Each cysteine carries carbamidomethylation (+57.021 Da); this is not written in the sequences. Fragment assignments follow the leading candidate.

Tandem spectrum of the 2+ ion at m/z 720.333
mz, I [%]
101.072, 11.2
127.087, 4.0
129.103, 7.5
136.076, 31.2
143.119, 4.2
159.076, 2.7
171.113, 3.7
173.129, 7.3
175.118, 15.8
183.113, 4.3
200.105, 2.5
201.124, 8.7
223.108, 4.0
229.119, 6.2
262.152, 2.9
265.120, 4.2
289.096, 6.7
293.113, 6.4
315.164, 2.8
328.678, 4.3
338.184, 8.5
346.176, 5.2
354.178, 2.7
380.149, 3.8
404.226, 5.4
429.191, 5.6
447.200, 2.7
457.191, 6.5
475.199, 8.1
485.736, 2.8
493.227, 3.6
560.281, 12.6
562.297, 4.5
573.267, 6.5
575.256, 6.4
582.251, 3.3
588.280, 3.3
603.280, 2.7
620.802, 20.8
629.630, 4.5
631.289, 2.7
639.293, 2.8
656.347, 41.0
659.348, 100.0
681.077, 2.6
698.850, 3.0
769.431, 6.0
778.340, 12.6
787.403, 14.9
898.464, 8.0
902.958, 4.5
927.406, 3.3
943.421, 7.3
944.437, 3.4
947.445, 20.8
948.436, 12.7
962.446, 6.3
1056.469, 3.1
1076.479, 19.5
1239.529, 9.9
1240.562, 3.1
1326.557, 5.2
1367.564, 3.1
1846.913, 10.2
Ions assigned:
m/z 175.12: y1+ +R
m/z 404.23: y4+ +AGT
m/z 562.30: y6+ +SA
m/z 659.35: y7+ +P
m/z 787.40: y8+ +Q
m/z 947.45: y9+ +C
m/z 1076.48: y10+ +E
m/z 1239.53: y11+ +Y
m/z 1326.56: y12+ +S
m/z 201.12: b2+ +LS
m/z 493.23: b4+ +YE
m/z 183.11: b2-H2O+
m/z 346.18: b3-H2O+
m/z 173.13: a2+
m/z 159.08: int. SA
m/z 200.11: int. AAG
m/z 265.12: int. YE-CO
m/z 289.10: int. CQ
m/z 293.11: int. YE
m/z 101.07: imm Q
m/z 136.08: imm Y
What it could be:
1. LSYECQPSAAGTR	0.99
Modifications: only the fixed ones; Formula: C59H94N18O22S; Calculated mass: 1438.6511 Da; Share of listed intensity explained: 51%; Bonds covered: 9 of 12; Neutral mass: 1438.651 Da; Residues whose order the peaks leave open: S8-A9, A10-T12

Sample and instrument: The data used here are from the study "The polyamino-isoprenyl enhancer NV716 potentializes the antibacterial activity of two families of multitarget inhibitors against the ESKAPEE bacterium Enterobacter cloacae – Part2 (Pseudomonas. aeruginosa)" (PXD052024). Sample organism: Pseudomonas aeruginosa BWHPSA046. Sample details: strain: PAO1; material: total cell lysate; extract: streptavidin enrichment of desthiobiotin-clicked proteins. The digesting enzyme was trypsin. Instrument of acquisition: Q Exactive Plus. Fragments with a clear isotope pattern were recalculated as singly charged ions.